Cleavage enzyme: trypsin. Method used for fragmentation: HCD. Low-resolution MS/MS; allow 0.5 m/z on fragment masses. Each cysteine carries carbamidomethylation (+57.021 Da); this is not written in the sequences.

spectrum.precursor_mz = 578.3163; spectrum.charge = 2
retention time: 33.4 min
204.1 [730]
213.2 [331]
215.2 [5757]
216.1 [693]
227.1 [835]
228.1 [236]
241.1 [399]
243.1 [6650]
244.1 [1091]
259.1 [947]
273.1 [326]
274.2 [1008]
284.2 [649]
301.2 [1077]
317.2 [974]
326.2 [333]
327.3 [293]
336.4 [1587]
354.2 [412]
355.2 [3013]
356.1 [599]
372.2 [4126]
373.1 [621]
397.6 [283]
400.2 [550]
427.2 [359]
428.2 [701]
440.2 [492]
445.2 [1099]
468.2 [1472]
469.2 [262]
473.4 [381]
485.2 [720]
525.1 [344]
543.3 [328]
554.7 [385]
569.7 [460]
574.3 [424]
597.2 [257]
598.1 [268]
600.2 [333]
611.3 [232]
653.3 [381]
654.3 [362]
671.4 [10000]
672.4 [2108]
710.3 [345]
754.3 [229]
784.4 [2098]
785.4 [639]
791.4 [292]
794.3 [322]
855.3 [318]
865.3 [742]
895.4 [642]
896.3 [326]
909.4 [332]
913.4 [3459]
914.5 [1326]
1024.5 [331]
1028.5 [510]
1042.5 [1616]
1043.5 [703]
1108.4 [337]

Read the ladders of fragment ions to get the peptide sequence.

With m/z 578.3163 and charge 2+, the precursor has a neutral mass of 1154.618 Da.

The y series goes from the C-terminus, and its starting value is water plus a proton (19.018):
y2 204.1: +185.1 = possibly A + N, or G + K/Q (order not shown)
y3 317.2: +113.1 = L/I
y4 445.2: +128.0 = K/Q
y5 574.3: +129.1 = E
y6 671.4: +97.1 = P
y7 784.4: +113.0 = L/I
y8 913.4: +129.0 = E
y9 1042.5: +129.1 = E
Delta (MH+ - last y): 113.1 = L/I

The b series is read from the N-terminus and starts from a proton (1.007):
b2 243.1: +242.1 = possibly E + L/I, or K/Q + N (order not shown)
b3 372.2: +129.1 = E
b4 485.2: +113.0 = L/I

These singly charged ions give only part of the sequence: LEELPE(K/Q)L[185.1 Da]. Any L could be I.

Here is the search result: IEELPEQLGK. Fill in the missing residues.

185.1 = GK (calculated 185.116)
Calculated mass 1154.618 Da; observed 1154.618 Da.

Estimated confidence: 99%
Fragment ions:
y2: 204.1
y3: 317.2
y4: 445.2
y5: 574.3
y6: 671.4
y6²⁺: 336.4
y7: 784.4
y8: 913.4
y9: 1042.5
b2: 243.1
b3: 372.2
b4: 485.2
y4-H2O: 427.2
y4-NH3: 428.2
y6-H2O: 653.3
y8-H2O: 895.4
y9-H2O: 1024.5
b3-H2O: 354.2
b4-NH3: 468.2
a2: 215.2
b3 M+1: 373.1
b4-NH3 M+1: 469.2
y6 M+1: 672.4
y7 M+1: 785.4
y8-H2O M+1: 896.3
y8 M+1: 914.5
y9 M+1: 1043.5